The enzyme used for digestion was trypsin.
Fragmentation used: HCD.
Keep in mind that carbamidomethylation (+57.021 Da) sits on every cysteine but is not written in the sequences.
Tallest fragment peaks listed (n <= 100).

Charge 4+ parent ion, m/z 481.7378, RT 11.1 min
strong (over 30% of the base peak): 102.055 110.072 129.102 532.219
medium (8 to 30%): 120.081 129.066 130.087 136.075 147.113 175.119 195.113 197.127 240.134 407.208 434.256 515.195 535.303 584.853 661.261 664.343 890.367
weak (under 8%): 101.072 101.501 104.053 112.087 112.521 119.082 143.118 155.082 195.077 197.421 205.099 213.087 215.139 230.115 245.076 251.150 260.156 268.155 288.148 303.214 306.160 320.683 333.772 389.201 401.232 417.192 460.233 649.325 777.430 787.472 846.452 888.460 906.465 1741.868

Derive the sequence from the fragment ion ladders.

The precursor at m/z 481.7378 with charge 4+ has a neutral mass of 1922.922 Da.

The y series goes from the C-terminus, and its starting value is water plus a proton (19.018):
y1 147.113: +128.095 = K
y2 303.214: +156.101 = R
y3 434.256: +131.042 = M
y4 535.303: +101.047 = T
y5 664.343: +129.040 = E
y6 777.430: +113.087 = L/I
y7 906.465: +129.035 = E
Delta mass, final y ion to intact peptide (MH+): 1017.46 = an unassigned stretch

b series from the N-terminal end, starting value H+ (1.007):
b2 288.148: +287.141 = possibly M + R, or T + W
b3 417.192: +129.044 = E
b4 532.219: +115.027 = D
b5 661.261: +129.042 = E
b7 890.367: +229.106 = possibly Q + T

Given the precursor mass, the b ion at 890.367 and the y ion at 906.465 break bonds that are 128.10 apart: K

These steps get as far as {287.141}EDE{229.106}KELETMRK, leaving the gaps open. Read L as L or I.

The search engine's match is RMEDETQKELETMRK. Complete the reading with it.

287.141: RM, 287.142 by calculation
229.106: TQ, 229.106 by calculation
Total: 1922.919 Da calculated, 1922.922 Da from the precursor.

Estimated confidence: 99%
Marked peaks: 129.10 -> y1-H2O | 532.22 -> b4 | 102.06 -> imm. E | 535.30 -> y4 | 661.26 -> b5 | 434.26 -> y3 | 147.11 -> y1 | 890.37 -> b7 | 664.34 -> y5 | 130.09 -> y1-NH3 | 515.20 -> b4-NH3 | 906.47 -> y7 | 101.07 -> imm. Q | 112.09 -> imm. R-NH3 | 777.43 -> y6 | 389.20 -> a3 | 104.05 -> imm. M | 260.16 -> a2 | 417.19 -> b3 | 268.16 -> y4^2 | 888.46 -> y7-H2O | 288.15 -> b2 | 303.21 -> y2